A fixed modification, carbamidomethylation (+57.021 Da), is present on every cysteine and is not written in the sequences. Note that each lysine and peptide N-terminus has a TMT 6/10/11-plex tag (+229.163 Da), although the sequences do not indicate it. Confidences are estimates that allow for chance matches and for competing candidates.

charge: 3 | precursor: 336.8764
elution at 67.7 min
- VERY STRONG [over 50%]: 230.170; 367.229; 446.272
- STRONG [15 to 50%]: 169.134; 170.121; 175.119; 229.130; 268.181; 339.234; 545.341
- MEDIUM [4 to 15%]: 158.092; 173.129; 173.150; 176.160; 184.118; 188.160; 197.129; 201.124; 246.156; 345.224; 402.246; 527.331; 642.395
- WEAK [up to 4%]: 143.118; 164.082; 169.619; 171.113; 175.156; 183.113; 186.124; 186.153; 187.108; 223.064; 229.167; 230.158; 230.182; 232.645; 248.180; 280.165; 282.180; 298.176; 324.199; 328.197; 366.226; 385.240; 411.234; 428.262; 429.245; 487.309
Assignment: HPVTVAR
Match confidence: confident, 98%
Lower-ranked matches: n/a
Modifications: only the fixed ones; Error: -0.5 ppm; Backbone bonds with an ion: 6 of 6; Source protein: Versican core protein (VCAN, P13611); Location: 306-312; Taxon: Homo sapiens; Order not shown by the fragments: none
Annotation: y1+ +R (175.119), y2+ +A (246.156), y3+ +V (345.224), y4+ +T (446.272), y5+ +V (545.341), y6+ +P (642.395), b1+ +H (367.229), b1++ (184.118), b2++ +P (232.645), b3++ +V (282.180), y1-NH3+ (158.092), y2-NH3+ (229.130), y3-NH3+ (328.197), y4-H2O+ (428.262), y4-NH3+ (429.245), y5-H2O+ (527.331), a1+ (339.234), internal VA-CO (143.118), internal PV-CO (169.134), internal VA (171.113), internal VT-CO (173.129), internal VT-H2O (183.113), internal PV (197.129), internal VT (201.124), internal PVT-H2O (280.165), internal PVT (298.176), cleaved tag (230.170)

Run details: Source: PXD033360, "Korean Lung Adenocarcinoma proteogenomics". Sample species: Homo sapiens. The sample: material: lung tissue; clinical group: never-smoker lung adenocarcinoma without EGFR or ALK alteration; extract: tryptic peptides, high-pH reversed-phase fraction, global proteome; fraction: 15. Digestion was done with trypsin. For these measurements the instrument was Q Exactive and fragmentation was done by HCD.